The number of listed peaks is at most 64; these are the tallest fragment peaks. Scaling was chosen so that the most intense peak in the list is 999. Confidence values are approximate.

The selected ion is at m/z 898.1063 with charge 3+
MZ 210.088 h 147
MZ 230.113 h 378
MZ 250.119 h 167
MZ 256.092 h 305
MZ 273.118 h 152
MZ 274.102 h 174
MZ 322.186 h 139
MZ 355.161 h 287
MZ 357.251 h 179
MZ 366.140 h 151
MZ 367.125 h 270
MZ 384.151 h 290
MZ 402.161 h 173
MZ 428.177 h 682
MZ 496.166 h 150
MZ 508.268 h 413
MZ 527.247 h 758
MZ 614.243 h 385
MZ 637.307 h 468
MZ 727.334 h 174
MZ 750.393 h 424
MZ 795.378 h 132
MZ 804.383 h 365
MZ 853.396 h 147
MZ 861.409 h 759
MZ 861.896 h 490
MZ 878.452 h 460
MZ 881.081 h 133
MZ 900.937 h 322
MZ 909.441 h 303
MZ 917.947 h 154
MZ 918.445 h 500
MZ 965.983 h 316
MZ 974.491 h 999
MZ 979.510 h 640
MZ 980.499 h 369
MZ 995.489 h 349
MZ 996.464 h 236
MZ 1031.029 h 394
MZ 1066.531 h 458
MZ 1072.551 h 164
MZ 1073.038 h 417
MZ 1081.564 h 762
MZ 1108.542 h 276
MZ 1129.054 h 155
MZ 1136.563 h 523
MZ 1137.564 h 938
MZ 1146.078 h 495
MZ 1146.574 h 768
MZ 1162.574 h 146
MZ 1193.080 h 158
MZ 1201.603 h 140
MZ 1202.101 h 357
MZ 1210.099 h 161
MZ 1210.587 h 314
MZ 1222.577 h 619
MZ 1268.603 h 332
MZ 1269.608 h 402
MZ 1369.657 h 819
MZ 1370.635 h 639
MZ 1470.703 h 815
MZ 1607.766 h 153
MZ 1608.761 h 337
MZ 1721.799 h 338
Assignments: 322.186 [y2], 508.268 [y3], 637.307 [y4], 750.393 [y5], 878.452 [y6], 979.510 [y7], 1108.542 [y8], 1222.577 [y9], 1369.657 [y10], 1607.766 [y12], 804.383 [y12^2], 1721.799 [y13], 861.409 [y13^2], 917.947 [y14^2], 974.491 [y15^2], 1031.029 [y16^2], 1081.564 [y17^2], 1146.078 [y18^2], 1210.099 [y19^2], 274.102 [b3], 402.161 [b4], 1470.703 [b13], 795.378 [y12-H2O^2], 909.441 [y14-NH3^2], 965.983 [y15-NH3^2], 1072.551 [y17-H2O^2], 1073.038 [y17-NH3^2], 1137.564 [y18-NH3^2], 1201.603 [y19-NH3^2], 256.092 [b3-H2O], 384.151 [b4-H2O], 614.243 [b6-H2O], 727.334 [b7-H2O], 230.113 [internal-TQ], 1146.574 [y18^2 isotope], 1202.101 [y19-NH3^2 isotope]
Proposed peptide: N(deam)GTQETILLNHTFNETQIEWFR [0.98]
Chemical formula: C120H178N32O39 | Monoisotopic mass: 2691.2929 Da | Observed mass: 2691.297 Da | Order not shown by the fragments: N1-T3, H11-T12, F21-R22

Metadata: organism=Homo sapiens. Experimental condition: run type: fraction series; strain: Hep3B; material: cells; health: hepatocellular carcinoma; method: Q Exactive, data-dependent LC-MS/MS; fraction: fraction 10. Fragmentation = HCD.